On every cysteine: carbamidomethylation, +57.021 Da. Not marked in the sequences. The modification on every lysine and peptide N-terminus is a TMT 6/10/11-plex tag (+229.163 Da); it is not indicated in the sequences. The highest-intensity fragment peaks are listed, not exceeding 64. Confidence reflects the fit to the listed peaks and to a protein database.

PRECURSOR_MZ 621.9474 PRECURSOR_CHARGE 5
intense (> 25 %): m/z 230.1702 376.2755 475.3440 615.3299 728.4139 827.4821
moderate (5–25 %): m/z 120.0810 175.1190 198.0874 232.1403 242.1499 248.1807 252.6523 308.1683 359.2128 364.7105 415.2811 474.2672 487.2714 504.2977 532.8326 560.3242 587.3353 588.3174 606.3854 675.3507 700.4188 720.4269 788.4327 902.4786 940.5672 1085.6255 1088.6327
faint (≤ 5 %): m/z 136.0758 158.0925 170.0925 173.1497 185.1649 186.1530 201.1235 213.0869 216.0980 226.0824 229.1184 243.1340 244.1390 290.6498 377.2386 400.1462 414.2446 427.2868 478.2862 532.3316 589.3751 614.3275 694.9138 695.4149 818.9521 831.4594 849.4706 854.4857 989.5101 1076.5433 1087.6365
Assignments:
198.0874: int(QS-H2O)
201.1235: int(LS)
216.0980: int(QS)
229.1184: int(DI)
230.1702: whole tag
242.1499: int(QI)
243.1340: int(IE)
359.2128: b1+
376.2755: y1+
475.3440: y2+
487.2714: b2+
560.3242: int(SKD)
587.3353: a3+
588.3174: int(KDD)
606.3854: y3+
615.3299: b3+
675.3507: int(SKDD)
700.4188: a4+
720.4269: y4+
728.4139: b4+
818.9521: y10++
827.4821: b5+
831.4594: y5-H2O+
849.4706: y5+
940.5672: b6+
First choice: EQQIVIQSSGGLSKDDIENMVK (confidence 99%)
Chemical formula: C125[13C]12H232N31[15N]3O44S; Theoretical neutral mass: 3104.6996 Da; Error: +0.3 ppm; Bonds covered: 12 of 21; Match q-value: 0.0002

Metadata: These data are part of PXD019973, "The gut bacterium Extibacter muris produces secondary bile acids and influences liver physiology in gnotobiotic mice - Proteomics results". The sample was taken from Mus musculus. The sample: material: liver. Proteins were cut into peptides with trypsin. Instrument for these spectra: Q Exactive HF.